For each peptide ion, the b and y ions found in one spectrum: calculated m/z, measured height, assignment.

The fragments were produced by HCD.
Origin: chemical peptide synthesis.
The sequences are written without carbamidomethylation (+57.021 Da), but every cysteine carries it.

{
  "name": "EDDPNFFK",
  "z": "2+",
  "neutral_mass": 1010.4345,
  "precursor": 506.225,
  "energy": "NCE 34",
  "mz": [147.11, 245.08, 294.18, 326.68, 441.25, 555.29, 652.35, 767.37, 882.40],
  "intensity": [46, 5, 51, 42, 35, 33, 100, 15, 8],
  "assignment": ["y1", "b2", "y2", "y5++", "y3", "y4", "y5", "y6", "y7"]
}

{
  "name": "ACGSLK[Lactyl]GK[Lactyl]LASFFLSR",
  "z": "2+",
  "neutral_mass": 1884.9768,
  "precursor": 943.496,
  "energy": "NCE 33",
  "mz": [175.12, 262.15, 289.10, 756.40, 827.44, 940.53, 1140.64, 1197.66, 1397.78],
  "intensity": [38, 10, 11, 24, 32, 33, 14, 100, 41],
  "assignment": ["y1", "y2", "b3", "y6", "y7", "y8", "y9", "y10", "y11"]
}

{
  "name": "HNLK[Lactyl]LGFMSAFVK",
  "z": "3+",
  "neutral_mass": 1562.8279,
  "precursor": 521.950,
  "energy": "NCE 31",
  "mz": [147.11, 197.13, 246.18, 252.11, 339.70, 393.25, 551.32, 565.31, 682.36, 735.41, 829.43, 882.48, 886.45],
  "intensity": [61, 14, 22, 26, 5, 29, 58, 80, 100, 53, 7, 6, 23],
  "assignment": ["y1", "y3++", "y2", "b2", "b5++", "y3", "y5", "b4", "y6", "b6", "y7", "b7", "y8"]
}

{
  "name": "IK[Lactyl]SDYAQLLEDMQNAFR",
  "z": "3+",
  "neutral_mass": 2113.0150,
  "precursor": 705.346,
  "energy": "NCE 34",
  "mz": [175.12, 201.12, 314.21, 322.19, 375.69, 393.22, 401.24, 439.72, 496.26, 507.27, 516.27, 635.33, 679.33, 750.37, 766.37, 857.40, 861.41, 878.43, 881.39, 991.51, 1010.44, 1123.52, 1236.60],
  "intensity": [34, 6, 21, 13, 26, 8, 6, 9, 5, 22, 15, 28, 42, 32, 49, 4, 6, 44, 68, 6, 100, 52, 18],
  "assignment": ["y1", "b3++", "b2", "y2", "b6++", "y3", "b3", "b7++", "b8++", "y4", "b4", "y5", "b5", "b6", "y6", "y14++", "b14++", "b7", "y7", "b8", "y8", "y9", "y10"]
}

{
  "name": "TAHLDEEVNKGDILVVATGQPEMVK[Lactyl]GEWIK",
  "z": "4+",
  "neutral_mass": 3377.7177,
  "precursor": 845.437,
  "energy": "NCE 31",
  "mz": [147.11, 173.09, 260.20, 278.16, 310.15, 416.73, 423.24, 446.28, 448.21, 466.27, 531.79, 538.26, 545.62, 549.28, 569.28, 575.32, 578.64, 596.31, 597.79, 602.32, 615.33, 632.34, 636.00, 644.83, 655.01, 655.30, 708.86, 711.85, 737.37, 768.39, 787.90, 796.35, 817.92, 823.42, 832.46, 867.46, 895.42, 902.98, 904.81, 922.48, 931.52, 935.48, 953.50, 978.49, 979.03, 982.01, 1009.46, 1035.57, 1040.52, 1046.04, 1062.57, 1078.21, 1094.57, 1121.59, 1137.55, 1159.09, 1191.61, 1194.57, 1274.14, 1288.66, 1309.60, 1402.71, 1416.72, 1422.69, 1535.77, 1634.84],
  "intensity": [57, 22, 34, 1, 24, 7, 15, 17, 1, 5, 6, 15, 9, 5, 10, 10, 5, 1, 1, 8, 1, 49, 3, 69, 3, 26, 1, 31, 2, 61, 7, 14, 83, 5, 52, 23, 31, 24, 2, 10, 34, 5, 10, 5, 1, 4, 12, 6, 1, 11, 27, 1, 2, 1, 6, 3, 17, 6, 1, 100, 3, 1, 1, 9, 2, 2],
  "assignment": ["y1", "b2", "y2", "y6+++", "b3", "y6++", "b4", "y3", "b8++", "y7++", "y8++", "b5", "b15+++", "y14+++", "b10++", "y4", "b16+++", "y9++", "b11++", "b17+++", "y16+++", "y5", "b18+++", "y10++", "b19+++", "b12++", "y11++", "b13++", "y12++", "b14++", "y13++", "b7", "b15++", "y14++", "y6", "b16++", "b8", "b17++", "y24+++", "y16++", "y7", "b26+++", "b18++", "b27+++", "y17++", "b19++", "b9", "y18++", "b28+++", "b20++", "y8", "b29+++", "b21++", "y20++", "b10", "b22++", "y9", "b11", "b24++", "y10", "b12", "b26++", "y11", "b13", "b14", "b15"]
}

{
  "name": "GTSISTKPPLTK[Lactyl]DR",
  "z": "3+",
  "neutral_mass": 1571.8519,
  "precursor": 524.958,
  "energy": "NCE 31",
  "mz": [159.08, 175.12, 290.15, 296.16, 359.19, 401.23, 446.22, 449.75, 490.26, 513.80, 564.32, 591.31, 607.84, 664.38, 704.39, 707.90, 772.42, 801.45, 898.50, 1026.59, 1127.64, 1214.67],
  "intensity": [18, 21, 3, 1, 3, 5, 1, 69, 5, 14, 5, 18, 52, 16, 5, 21, 7, 22, 100, 3, 1, 1],
  "assignment": ["b2", "y1", "y2", "y4++", "b4", "y6++", "b5", "y7++", "y3", "y8++", "y9++", "y4", "y10++", "y11++", "y5", "y12++", "b8", "y6", "y7", "y8", "y9", "y10"]
}

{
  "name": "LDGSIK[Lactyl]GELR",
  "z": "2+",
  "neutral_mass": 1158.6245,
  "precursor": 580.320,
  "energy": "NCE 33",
  "mz": [175.12, 229.12, 286.14, 288.20, 337.70, 373.17, 394.24, 417.25, 474.27, 674.38, 787.47, 874.50, 931.52, 1046.55],
  "intensity": [31, 37, 10, 27, 4, 12, 9, 5, 74, 100, 46, 20, 80, 62],
  "assignment": ["y1", "b2", "b3", "y2", "y5++", "b4", "y6++", "y3", "y4", "y5", "y6", "y7", "y8", "y9"]
}

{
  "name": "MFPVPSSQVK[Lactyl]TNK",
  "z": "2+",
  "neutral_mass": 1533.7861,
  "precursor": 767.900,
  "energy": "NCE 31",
  "mz": [147.11, 261.16, 279.12, 362.20, 376.17, 438.74, 475.24, 530.79, 562.32, 580.32, 628.85, 661.39, 789.45, 876.48, 963.51, 973.48, 1060.56, 1159.63, 1256.68],
  "intensity": [20, 14, 57, 8, 64, 5, 4, 79, 12, 3, 5, 16, 6, 7, 12, 2, 100, 3, 16],
  "assignment": ["y1", "y2", "b2", "y3", "b3", "y7++", "b4", "y9++", "y4", "y10++", "y11++", "y5", "y6", "y7", "y8", "b9", "y9", "y10", "y11"]
}

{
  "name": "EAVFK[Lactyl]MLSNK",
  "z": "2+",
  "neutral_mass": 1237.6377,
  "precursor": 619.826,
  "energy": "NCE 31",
  "mz": [147.11, 201.09, 261.16, 300.16, 348.19, 396.72, 461.27, 470.25, 592.31, 647.34, 778.38, 792.43, 939.50, 1038.57, 1109.60],
  "intensity": [26, 100, 29, 31, 80, 1, 30, 25, 86, 2, 7, 36, 70, 20, 3],
  "assignment": ["y1", "b2", "y2", "b3", "y3", "y6++", "y4", "y7++", "y5", "b5", "b6", "y6", "y7", "y8", "y9"]
}

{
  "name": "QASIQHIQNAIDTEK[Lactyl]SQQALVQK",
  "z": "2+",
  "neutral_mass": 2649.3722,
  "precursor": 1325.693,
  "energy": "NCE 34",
  "mz": [147.11, 200.10, 275.17, 287.14, 374.24, 400.22, 487.32, 528.28, 558.36, 665.34, 686.42, 778.42, 814.48, 901.51, 906.48, 1020.52, 1091.56, 1101.63, 1188.61, 1204.64, 1319.67, 1331.72, 1446.74, 1549.76],
  "intensity": [19, 67, 63, 30, 92, 15, 76, 28, 63, 100, 42, 70, 21, 61, 35, 20, 47, 28, 42, 47, 22, 25, 29, 30],
  "assignment": ["y1", "b2", "y2", "b3", "y3", "b4", "y4", "b5", "y5", "b6", "y6", "b7", "y7", "y8", "b8", "b9", "b10", "y9", "b21++", "b11", "b12", "y11", "y12", "b14"]
}

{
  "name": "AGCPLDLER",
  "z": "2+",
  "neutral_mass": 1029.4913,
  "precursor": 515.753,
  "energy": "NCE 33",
  "mz": [129.07, 175.12, 289.10, 371.71, 417.25, 451.72, 532.27, 645.36, 742.41],
  "intensity": [8, 38, 21, 14, 28, 6, 22, 14, 100],
  "assignment": ["b2", "y1", "b3", "y6++", "y3", "y7++", "y4", "y5", "y6"]
}

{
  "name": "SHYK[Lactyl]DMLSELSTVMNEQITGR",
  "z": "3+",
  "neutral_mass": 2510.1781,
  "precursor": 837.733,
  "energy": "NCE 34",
  "mz": [175.12, 225.10, 232.14, 333.19, 352.16, 388.16, 417.68, 446.27, 474.22, 517.73, 524.27, 574.33, 582.26, 588.28, 638.80, 703.30, 703.37, 817.42, 834.35, 947.43, 948.46, 1034.46, 1047.53, 1148.57, 1163.50, 1235.60, 1276.59, 1348.69, 1477.73],
  "intensity": [13, 10, 17, 29, 2, 9, 2, 18, 7, 7, 4, 21, 4, 12, 5, 18, 17, 47, 34, 34, 100, 12, 25, 19, 39, 25, 13, 3, 3],
  "assignment": ["y1", "b2", "y2", "y3", "b5++", "b3", "b6++", "y4", "b7++", "b8++", "y9++", "y5", "b9++", "b4", "b10++", "b5", "y6", "y7", "b6", "b7", "y8", "b8", "y9", "y10", "b9", "y11", "b10", "y12", "y13"]
}

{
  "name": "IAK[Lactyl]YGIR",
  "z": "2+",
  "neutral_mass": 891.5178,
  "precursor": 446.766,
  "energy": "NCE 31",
  "mz": [175.12, 185.13, 288.20, 345.22, 354.71, 385.24, 390.22, 508.29, 548.31, 605.33, 708.40, 779.44],
  "intensity": [22, 28, 4, 31, 14, 22, 8, 73, 1, 1, 82, 100],
  "assignment": ["y1", "b2", "y2", "y3", "y5++", "b3", "y6++", "y4", "b4", "b5", "y5", "y6"]
}

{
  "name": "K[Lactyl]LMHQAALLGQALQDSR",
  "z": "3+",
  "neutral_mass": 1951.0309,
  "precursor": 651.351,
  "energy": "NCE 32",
  "mz": [175.12, 253.12, 262.15, 309.66, 314.21, 355.69, 377.18, 391.20, 426.72, 437.72, 445.25, 483.27, 494.26, 505.24, 539.81, 550.81, 568.32, 582.31, 618.32, 632.35, 667.87, 689.36, 710.37, 781.40, 788.44, 817.42, 852.44, 874.44, 965.52, 987.52, 1078.61, 1100.61, 1135.63, 1171.64, 1334.72, 1370.74],
  "intensity": [15, 1, 49, 6, 4, 2, 14, 24, 28, 2, 3, 15, 6, 48, 9, 2, 5, 9, 60, 6, 6, 60, 7, 14, 2, 21, 70, 100, 76, 23, 13, 3, 7, 1, 1, 1],
  "assignment": ["y1", "y4++", "y2", "y5++", "b2", "b5++", "y3", "b6++", "b7++", "y8++", "b3", "b8++", "y9++", "y4", "b9++", "y10++", "b10++", "b4", "y5", "b11++", "b12++", "y6", "b5", "b6", "b14++", "y7", "b7", "y8", "b8", "y9", "b9", "y10", "b10", "y11", "b12", "y13"]
}